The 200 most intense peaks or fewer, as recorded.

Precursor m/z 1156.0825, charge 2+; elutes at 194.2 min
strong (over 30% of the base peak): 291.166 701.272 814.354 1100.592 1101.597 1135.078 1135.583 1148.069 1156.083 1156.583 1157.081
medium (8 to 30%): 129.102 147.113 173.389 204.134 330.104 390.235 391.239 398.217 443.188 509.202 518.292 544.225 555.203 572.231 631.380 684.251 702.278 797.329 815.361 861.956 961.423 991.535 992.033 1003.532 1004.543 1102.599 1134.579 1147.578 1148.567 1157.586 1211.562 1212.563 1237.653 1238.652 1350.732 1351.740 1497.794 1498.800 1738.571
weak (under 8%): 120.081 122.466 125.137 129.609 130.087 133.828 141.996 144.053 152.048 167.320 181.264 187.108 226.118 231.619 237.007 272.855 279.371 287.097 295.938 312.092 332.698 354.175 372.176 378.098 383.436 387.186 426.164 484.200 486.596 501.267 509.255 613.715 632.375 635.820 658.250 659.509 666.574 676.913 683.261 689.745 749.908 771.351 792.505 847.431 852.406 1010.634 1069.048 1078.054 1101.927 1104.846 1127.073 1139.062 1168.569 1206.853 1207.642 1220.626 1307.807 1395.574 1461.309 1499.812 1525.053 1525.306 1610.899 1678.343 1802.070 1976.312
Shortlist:
* [Carbamyl]-NGDLEEIFLHPGESVIQVSGK [more likely than not]
Ions assigned: 120.081 (imm. F), 129.102 (y1-H2O), 130.087 (y1-NH3), 147.113 (y1), 187.108 (y2-NH3), 204.134 (y2), 291.166 (y3), 312.092 (b3-H2O), 330.104 (b3), 372.176 (internal-LEE), 390.235 (y4), 391.239 (y4 isotope), 398.217 (internal-FLH), 426.164 (b4-NH3), 443.188 (b4), 501.267 (y5-NH3), 518.292 (y5), 555.203 (b5-NH3), 572.231 (b5), 631.380 (y6), 683.261 (b6-H2O), 684.251 (b6-NH3), 701.272 (b6), 702.278 (b6 isotope), 797.329 (b7-NH3), 814.354 (b7), 815.361 (b7 isotope), 861.956 (y16-NH3++), 961.423 (b8), 991.535 (y18++), 992.033 (y18++ isotope), 1003.532 (y10), 1004.543 (y10 isotope), 1069.048 (y20-NH3++), 1100.592 (y11), 1101.597 (y11 isotope), 1102.599 (y11 2nd isotope), 1147.578 (precursor-NH3++), 1156.083 (precursor++), 1156.583 (precursor++ isotope), 1157.081 (precursor++ 2nd isotope), 1157.586 (precursor++ 3rd isotope), 1211.562 (b10), 1212.563 (b10 isotope), 1220.626 (y12-NH3), 1237.653 (y12), 1238.652 (y12 isotope), 1350.732 (y13), 1351.740 (y13 isotope), 1497.794 (y14), 1498.800 (y14 isotope), 1499.812 (y14 2nd isotope), 1610.899 (y15)

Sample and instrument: Fecal microbes isolated by differential centrifugation; triflic acid protein extraction, reduction, alkylation, trypsin digestion (or FP-probe streptavidin enrichment); C18 desalting; 4 h nano C18 gradient; Orbitrap Fusion DDA, MS1 120K, MS2 30K. Sample conditions: organism: human gut microbiota; material: fecal microbes (stool). Digested with trypsin. MS2 spectra: HCD, acquired on Orbitrap Fusion.